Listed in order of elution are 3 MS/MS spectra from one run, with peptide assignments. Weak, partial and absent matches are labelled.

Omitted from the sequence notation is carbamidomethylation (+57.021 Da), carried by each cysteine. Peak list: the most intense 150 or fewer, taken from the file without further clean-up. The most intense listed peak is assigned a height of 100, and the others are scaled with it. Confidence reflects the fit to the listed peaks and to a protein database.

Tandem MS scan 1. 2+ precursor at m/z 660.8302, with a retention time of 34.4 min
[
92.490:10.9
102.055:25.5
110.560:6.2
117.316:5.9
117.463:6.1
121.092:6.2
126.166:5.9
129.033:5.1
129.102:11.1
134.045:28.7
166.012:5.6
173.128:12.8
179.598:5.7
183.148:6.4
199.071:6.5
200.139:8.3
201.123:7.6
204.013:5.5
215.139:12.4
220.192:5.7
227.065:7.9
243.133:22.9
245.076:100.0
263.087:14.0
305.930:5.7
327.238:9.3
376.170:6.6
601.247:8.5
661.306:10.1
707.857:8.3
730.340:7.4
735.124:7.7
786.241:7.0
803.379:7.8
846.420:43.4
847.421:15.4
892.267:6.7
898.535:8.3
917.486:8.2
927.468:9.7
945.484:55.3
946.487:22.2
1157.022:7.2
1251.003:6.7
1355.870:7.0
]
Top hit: TLYPQEEERR - about even
Ion assignments: {"102.055": "imm. E", "215.139": "b2", "846.420": "y6", "847.421": "y6 isotope"}

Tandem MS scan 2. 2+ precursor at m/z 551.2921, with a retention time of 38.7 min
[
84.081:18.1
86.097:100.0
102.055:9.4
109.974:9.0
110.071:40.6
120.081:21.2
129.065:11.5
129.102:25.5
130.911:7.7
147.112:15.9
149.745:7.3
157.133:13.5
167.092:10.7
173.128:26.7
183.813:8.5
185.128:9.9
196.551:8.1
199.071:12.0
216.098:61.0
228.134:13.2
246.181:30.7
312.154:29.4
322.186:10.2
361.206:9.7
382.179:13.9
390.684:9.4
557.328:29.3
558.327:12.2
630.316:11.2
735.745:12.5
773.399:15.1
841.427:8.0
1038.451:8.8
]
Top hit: TNLSEPVDVK - almost certain
PTMs: none
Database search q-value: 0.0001
Ion assignments: {"84.081": "imm. K-NH3", "86.097": "imm. L/I", "102.055": "imm. E", "129.102": "y1-H2O", "147.112": "y1", "199.071": "b2-NH3", "216.098": "b2", "228.134": "internal NL", "246.181": "y2", "312.154": "b3-NH3", "361.206": "y3", "557.328": "y5", "558.327": "y5 isotope", "773.399": "y7"}

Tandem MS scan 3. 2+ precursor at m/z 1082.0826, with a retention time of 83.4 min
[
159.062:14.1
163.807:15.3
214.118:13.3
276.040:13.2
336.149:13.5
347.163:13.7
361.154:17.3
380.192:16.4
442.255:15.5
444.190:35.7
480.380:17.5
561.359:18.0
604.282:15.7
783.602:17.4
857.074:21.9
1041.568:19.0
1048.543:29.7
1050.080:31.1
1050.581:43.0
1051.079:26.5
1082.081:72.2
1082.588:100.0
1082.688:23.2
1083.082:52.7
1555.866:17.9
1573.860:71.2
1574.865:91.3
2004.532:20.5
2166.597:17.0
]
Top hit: VGGM(+15.99)TKPTTLISVEGDTVTLK - highly likely
PTMs: oxidation on M4
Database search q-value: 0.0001
Ion assignments: {"214.118": "b3", "361.154": "b4", "444.190": "b5-H2O", "561.359": "y5", "1048.543": "y10", "1050.080": "precursor-CH4SO^2+", "1050.581": "precursor-CH4SO^2+ isotope", "1051.079": "precursor-CH4SO^2+ 2nd isotope", "1082.081": "precursor^2+", "1082.588": "precursor^2+ isotope", "1083.082": "precursor^2+ 2nd isotope", "1555.866": "y15-H2O", "1573.860": "y15", "1574.865": "y15 isotope"}

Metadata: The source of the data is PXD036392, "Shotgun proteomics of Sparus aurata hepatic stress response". Sample: Sparus aurata. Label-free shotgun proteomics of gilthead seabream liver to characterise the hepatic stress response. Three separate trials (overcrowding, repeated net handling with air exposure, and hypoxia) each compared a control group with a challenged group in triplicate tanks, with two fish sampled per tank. Experimental condition: material: liver; trial: overcrowding; time: 54 days. Protease used: trypsin. MS used: Q Exactive.